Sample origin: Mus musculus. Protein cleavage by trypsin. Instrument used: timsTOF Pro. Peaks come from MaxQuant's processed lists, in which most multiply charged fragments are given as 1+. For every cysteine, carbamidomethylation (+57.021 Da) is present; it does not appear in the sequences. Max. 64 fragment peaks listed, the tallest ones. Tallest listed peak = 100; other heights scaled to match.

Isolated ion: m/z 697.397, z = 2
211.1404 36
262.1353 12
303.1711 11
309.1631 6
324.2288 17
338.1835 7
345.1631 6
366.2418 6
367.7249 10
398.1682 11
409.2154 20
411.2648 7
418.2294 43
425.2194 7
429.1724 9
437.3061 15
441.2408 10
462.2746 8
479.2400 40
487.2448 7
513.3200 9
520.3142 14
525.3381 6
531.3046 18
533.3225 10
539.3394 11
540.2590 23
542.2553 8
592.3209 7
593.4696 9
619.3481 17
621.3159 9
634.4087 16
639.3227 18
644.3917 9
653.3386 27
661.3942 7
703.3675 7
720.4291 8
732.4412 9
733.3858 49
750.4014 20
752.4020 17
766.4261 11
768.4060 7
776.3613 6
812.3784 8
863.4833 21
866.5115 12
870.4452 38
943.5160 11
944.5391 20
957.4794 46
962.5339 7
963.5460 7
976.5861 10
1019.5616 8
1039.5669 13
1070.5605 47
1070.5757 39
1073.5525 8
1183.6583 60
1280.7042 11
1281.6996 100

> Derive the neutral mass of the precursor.
From (m/z − 1.00728) × 2 we get 1392.779 Da.

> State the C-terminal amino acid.
Lysine (K).

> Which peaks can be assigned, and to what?
211.1404 b(2)+ | 262.1353 y(2)+ | 324.2288 b(3)+ | 409.2154 int ISHA | 418.2294 y(4)+ | 437.3061 b(4)+ | 479.2400 y(9)++ | 531.3046 y(5)+ | 592.3209 y(11)++ | 619.3481 int PIISHA | 661.3942 b(6)+ | 732.4412 b(7)+ | 733.3858 y(7)+ | 863.4833 b(8)+ | 870.4452 y(8)+ | 957.4794 y(9)+ | 1070.5605 y(10)+ | 1183.6583 y(11)+ | 1280.7042 y(12)+

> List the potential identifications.
- IPIISHAMLVGDK [0.99]

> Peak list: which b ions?
b2, b3, b4, b6, b7 and b8.

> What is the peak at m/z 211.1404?
What appears at m/z 211.1404 is b(2)+, namely the first 2 residues (IP), charge 1+.